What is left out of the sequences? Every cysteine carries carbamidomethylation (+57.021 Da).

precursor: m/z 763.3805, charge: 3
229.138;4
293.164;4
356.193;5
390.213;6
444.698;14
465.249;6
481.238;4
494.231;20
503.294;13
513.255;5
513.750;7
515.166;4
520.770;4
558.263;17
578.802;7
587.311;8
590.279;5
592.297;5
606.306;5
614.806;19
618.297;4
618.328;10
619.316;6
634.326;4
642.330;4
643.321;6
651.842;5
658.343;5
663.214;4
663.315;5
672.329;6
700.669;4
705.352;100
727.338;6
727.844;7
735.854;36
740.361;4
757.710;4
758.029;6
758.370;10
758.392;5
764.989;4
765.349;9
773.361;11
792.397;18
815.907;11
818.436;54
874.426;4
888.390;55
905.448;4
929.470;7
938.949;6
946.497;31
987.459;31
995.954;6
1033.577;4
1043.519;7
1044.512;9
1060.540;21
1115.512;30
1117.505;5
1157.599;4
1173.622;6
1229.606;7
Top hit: RLQDEMDVQLNQISDLNTR
Confidence: confident, 99%
Molecular formula: C93H158N30O35S; Precursor mass error: -1.3 ppm; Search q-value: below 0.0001; Residues whose order the peaks leave open: R1-M6, N17-R19
Interpreted peaks:
* 390.213 = y3 +NTR
* 503.294 = y4 +L
* 618.328 = y5 +D
* 705.352 = y6 +S
* 818.436 = y7 +I
* 946.497 = y8 +Q
* 1060.540 = y9 +N
* 1173.622 = y10 +L
* 587.311 = y10++
* 758.392 = y13++ +DVQ
* 773.361 = b6
* 888.390 = b7 +D
* 444.698 = b7++
* 987.459 = b8 +V
* 494.231 = b8++
* 1115.512 = b9 +Q
* 558.263 = b9++
* 614.806 = b10++ +L
* 735.854 = b12++ +NQ
* 792.397 = b13++ +I
* 929.470 = y8-NH3
* 1043.519 = y9-NH3
* 578.802 = y10-NH3++
* 663.315 = b11-NH3++
* 727.338 = b12-NH3++
* 757.710 = prec-NH3+++
* 356.193 = int. QLN
* 727.844 = b12-NH3++ isotope

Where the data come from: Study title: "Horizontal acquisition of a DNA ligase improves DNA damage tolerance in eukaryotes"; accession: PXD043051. Sample origin: Adineta vaga. Sample conditions: material: whole animal soluble protein extract. Peptides were produced with trypsin as the protease. Mass spectrometer: timsTOF Pro.